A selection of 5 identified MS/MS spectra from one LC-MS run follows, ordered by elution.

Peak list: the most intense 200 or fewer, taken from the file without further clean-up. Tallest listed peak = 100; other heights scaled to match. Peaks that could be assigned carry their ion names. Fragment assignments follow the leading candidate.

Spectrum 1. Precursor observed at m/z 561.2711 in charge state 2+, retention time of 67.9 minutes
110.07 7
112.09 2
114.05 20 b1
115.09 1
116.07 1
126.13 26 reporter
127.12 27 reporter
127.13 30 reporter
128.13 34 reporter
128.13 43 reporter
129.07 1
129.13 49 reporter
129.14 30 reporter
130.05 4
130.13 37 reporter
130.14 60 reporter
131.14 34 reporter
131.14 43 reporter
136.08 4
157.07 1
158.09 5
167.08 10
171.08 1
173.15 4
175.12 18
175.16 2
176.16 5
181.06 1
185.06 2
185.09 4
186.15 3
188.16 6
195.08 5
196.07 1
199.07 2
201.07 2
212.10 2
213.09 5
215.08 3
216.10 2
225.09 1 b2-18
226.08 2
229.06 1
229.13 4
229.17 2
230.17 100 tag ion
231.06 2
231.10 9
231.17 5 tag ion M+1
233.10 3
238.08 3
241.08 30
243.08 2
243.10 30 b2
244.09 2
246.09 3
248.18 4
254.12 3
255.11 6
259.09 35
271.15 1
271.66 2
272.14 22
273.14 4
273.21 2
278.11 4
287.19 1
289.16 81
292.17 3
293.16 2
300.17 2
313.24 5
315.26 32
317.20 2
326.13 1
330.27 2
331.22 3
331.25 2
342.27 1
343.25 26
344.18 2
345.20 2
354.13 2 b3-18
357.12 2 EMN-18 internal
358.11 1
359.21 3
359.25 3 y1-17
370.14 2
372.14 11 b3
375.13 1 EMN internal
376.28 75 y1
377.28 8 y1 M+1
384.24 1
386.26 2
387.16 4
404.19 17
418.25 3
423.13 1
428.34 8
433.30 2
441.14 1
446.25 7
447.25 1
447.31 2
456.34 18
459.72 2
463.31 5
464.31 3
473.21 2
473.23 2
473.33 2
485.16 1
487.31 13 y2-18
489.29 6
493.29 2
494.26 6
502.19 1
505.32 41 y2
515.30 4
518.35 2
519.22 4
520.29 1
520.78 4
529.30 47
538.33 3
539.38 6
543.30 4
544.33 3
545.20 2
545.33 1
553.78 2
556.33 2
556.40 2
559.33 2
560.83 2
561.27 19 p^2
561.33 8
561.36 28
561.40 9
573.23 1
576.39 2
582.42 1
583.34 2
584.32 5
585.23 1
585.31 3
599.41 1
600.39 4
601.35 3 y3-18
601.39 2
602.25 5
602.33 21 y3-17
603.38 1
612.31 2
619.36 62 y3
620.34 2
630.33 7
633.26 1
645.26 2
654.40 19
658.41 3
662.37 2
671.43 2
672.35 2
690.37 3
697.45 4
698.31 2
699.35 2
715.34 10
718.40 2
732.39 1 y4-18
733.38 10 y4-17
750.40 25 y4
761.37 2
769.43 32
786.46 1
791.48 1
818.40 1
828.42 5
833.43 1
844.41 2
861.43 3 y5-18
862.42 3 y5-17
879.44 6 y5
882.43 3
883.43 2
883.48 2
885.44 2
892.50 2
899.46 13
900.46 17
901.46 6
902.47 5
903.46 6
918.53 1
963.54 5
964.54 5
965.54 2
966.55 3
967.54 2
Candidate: [Acetyl]-AEEMNEK[TMT6plex] 99%

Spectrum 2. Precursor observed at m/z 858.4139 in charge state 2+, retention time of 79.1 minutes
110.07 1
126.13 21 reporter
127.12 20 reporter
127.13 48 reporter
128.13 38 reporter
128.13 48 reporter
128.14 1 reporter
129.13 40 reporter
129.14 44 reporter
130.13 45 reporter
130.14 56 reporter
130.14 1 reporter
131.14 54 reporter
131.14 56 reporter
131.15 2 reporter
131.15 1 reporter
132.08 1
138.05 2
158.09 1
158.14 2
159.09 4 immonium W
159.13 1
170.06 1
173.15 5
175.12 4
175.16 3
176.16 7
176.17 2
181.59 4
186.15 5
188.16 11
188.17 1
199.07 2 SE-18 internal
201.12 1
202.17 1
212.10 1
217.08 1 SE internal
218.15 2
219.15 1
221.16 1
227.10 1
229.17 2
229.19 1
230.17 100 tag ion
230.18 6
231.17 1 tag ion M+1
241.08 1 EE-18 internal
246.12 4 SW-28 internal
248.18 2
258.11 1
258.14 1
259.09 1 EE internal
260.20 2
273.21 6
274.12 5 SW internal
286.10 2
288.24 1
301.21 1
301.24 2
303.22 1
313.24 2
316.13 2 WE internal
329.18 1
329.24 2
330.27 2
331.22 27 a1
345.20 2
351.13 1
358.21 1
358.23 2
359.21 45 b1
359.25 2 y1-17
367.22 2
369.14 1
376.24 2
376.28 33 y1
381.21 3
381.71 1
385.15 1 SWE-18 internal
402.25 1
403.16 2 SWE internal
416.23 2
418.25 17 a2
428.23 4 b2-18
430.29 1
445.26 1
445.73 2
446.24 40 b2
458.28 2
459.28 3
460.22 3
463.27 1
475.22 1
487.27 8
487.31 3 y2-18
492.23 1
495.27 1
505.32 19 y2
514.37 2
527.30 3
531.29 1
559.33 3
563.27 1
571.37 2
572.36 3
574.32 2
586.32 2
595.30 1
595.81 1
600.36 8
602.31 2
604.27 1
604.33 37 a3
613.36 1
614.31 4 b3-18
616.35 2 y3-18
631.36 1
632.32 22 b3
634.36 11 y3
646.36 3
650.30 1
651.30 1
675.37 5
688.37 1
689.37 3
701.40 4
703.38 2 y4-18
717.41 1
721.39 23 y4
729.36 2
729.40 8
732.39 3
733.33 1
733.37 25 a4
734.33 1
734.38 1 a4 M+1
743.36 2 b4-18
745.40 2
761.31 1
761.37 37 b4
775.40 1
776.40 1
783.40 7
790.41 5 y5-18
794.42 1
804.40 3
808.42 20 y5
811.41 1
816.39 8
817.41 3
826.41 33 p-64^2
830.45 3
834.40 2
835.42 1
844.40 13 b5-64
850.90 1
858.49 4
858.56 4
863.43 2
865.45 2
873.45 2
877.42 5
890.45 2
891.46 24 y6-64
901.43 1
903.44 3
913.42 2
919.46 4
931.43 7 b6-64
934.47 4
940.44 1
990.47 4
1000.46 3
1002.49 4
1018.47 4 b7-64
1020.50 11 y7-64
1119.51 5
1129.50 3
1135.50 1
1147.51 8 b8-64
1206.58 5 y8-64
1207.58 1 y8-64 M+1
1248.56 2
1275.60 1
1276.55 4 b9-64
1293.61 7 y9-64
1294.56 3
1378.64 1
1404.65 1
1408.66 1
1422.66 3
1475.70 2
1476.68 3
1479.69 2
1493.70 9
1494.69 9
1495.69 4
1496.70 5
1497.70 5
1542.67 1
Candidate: [TMT6plex]-ESWEM[Oxidation]SSEEK[TMT6plex] 99%

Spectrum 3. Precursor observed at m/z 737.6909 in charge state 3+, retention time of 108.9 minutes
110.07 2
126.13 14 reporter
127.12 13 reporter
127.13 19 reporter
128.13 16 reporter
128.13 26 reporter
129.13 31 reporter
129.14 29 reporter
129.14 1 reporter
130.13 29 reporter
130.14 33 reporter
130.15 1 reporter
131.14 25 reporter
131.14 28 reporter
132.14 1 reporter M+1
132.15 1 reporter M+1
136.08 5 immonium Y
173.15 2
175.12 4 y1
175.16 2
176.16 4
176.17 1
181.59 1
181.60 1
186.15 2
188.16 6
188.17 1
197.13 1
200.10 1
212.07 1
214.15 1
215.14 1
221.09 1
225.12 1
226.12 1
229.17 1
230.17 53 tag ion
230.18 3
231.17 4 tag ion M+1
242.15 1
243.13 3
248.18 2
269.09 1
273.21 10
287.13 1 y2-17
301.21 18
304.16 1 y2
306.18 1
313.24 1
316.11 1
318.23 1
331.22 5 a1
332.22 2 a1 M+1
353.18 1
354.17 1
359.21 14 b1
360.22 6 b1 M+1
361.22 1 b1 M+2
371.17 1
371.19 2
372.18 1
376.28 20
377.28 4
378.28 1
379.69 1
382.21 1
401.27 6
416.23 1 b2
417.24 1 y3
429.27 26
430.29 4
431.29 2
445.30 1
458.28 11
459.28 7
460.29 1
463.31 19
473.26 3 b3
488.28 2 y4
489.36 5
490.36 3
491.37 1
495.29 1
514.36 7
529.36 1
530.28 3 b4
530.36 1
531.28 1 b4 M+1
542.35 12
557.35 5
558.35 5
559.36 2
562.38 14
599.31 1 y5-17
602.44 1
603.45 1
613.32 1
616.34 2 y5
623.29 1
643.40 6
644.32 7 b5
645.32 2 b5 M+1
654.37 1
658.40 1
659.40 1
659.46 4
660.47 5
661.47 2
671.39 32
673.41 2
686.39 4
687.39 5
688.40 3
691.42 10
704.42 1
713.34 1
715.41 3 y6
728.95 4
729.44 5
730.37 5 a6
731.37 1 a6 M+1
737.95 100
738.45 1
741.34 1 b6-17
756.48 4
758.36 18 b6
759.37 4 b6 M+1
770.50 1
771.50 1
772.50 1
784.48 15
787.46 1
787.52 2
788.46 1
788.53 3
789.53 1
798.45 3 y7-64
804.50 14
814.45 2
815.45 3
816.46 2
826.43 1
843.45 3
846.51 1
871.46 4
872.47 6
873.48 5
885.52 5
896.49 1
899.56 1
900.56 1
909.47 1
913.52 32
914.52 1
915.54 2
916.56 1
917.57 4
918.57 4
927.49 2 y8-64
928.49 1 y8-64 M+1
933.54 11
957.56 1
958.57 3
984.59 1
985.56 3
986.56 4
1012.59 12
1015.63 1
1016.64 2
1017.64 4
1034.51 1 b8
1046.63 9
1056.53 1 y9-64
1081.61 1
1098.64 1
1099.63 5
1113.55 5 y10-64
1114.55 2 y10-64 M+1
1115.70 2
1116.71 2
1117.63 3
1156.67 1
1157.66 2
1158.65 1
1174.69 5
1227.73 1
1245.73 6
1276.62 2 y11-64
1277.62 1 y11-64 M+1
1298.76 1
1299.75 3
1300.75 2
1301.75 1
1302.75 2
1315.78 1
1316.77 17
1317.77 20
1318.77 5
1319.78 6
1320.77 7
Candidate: [TMT6plex]-EGGGNNLYGEEM[Oxidation]VQALER 90%
Probably co-isolated: [TMT6plex]-EVVEQGLLK[TMT6plex] (2+), giving y1 376.28, b2 458.28, y2 489.36, b3 557.35, y3 602.44, y4 659.46, b4 686.39, y5 787.52, b5 814.45, y6 916.56, y7 1015.63

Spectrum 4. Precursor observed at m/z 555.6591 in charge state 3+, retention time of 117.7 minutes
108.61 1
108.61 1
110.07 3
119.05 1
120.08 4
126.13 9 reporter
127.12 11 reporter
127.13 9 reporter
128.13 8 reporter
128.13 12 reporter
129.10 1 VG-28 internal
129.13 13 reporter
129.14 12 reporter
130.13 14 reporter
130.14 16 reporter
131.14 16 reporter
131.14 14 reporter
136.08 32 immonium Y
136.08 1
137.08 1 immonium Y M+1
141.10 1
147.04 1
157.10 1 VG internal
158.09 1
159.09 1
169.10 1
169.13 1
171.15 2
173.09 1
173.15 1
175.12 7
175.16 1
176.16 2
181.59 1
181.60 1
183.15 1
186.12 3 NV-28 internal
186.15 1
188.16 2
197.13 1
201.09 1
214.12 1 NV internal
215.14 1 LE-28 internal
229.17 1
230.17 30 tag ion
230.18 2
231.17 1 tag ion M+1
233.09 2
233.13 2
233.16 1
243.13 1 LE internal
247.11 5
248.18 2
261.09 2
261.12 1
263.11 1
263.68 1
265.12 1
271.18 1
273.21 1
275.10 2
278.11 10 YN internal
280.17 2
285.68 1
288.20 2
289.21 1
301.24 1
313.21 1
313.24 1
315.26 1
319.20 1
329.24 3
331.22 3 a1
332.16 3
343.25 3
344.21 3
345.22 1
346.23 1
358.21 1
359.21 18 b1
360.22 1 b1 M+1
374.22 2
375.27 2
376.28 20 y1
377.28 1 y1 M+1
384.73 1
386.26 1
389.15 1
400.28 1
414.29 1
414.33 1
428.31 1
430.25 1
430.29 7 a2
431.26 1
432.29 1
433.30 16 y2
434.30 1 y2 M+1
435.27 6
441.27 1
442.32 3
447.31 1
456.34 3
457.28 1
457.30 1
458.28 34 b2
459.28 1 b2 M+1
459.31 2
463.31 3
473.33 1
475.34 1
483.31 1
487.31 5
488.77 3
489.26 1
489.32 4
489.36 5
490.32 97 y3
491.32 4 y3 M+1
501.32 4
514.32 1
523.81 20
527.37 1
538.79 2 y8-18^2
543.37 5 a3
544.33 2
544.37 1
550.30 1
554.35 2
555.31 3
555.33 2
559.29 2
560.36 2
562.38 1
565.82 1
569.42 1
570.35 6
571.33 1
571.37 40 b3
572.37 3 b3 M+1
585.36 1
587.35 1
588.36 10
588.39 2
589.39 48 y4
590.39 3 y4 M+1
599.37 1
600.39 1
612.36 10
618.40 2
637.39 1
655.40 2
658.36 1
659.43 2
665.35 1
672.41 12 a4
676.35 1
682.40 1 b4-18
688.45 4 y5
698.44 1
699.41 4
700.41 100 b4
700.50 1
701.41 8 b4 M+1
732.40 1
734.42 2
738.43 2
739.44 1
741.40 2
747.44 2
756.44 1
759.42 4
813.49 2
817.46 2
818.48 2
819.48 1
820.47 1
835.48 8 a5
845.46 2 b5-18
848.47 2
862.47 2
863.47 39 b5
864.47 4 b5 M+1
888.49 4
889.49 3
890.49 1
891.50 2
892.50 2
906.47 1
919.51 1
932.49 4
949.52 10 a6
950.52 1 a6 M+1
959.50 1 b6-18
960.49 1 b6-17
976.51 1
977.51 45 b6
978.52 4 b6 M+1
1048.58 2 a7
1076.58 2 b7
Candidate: [TMT6plex]-EVLEYNVVGGK[TMT6plex] 99%
Probably co-isolated: [TMT6plex]-EAEVTFVPVSK[TMT6plex] (3+), giving b2 430.25, y2 463.31, b3 559.29, y3 562.38, b4 658.36, y4 659.43, b6 906.47

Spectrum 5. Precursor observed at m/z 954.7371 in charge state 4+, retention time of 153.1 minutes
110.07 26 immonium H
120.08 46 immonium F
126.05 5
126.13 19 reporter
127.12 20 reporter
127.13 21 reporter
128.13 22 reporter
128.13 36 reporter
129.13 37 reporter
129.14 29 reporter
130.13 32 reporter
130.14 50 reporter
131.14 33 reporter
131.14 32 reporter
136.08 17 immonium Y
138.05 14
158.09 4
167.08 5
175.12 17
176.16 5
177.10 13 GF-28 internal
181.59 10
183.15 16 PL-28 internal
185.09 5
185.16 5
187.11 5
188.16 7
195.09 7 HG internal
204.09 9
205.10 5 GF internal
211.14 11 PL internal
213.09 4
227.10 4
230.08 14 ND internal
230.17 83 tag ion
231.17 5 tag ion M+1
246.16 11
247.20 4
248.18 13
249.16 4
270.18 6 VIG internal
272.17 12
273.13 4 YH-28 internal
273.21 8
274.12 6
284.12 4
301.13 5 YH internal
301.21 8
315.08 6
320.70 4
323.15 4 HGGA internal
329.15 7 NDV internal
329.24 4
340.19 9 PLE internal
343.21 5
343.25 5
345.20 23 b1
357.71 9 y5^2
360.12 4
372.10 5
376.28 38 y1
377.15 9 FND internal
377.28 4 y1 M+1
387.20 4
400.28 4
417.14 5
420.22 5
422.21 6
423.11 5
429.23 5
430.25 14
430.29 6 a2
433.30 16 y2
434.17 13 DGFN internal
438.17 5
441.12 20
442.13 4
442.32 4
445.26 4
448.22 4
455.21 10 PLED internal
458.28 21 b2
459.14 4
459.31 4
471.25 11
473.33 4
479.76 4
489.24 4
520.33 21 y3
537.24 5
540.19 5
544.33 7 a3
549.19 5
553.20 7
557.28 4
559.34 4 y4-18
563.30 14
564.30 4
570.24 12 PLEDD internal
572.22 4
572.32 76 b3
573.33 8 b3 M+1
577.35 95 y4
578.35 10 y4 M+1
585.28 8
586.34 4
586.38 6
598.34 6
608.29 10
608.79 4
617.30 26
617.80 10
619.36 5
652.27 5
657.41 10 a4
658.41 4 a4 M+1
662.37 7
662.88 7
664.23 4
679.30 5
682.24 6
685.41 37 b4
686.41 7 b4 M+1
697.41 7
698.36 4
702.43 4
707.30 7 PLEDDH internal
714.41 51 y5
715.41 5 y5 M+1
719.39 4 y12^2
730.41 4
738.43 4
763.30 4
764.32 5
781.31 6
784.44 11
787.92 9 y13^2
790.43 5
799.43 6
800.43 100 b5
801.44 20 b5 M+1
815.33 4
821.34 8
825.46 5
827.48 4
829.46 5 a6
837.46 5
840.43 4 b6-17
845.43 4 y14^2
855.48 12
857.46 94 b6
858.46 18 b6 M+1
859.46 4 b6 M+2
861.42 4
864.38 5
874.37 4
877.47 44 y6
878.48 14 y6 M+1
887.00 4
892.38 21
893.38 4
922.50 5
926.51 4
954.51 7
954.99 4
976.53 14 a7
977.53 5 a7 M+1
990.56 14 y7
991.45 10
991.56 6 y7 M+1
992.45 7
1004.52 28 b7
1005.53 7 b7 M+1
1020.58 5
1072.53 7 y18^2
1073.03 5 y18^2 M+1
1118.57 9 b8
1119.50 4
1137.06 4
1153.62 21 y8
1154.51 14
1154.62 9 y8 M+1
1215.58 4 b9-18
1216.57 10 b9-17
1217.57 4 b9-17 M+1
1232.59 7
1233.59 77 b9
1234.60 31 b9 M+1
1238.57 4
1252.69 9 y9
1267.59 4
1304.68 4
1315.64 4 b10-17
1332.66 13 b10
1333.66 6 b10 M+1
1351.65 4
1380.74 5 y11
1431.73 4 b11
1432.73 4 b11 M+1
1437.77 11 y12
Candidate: [TMT6plex]-DLNLDGFNDVVIGAPLEDDHGGAVYIYHGSGK[TMT6plex] 99%

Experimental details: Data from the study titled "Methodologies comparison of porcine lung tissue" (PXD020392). Biological source: Sus scrofa domesticus. Sample details: material: lung tissue; tmt mix: control and hydrogen sulfide inhalation lung samples; fraction: fraction 4. Protein digestion was performed with trypsin. Tandem mass spectra were obtained on Orbitrap Fusion Lumos by means of HCD fragmentation.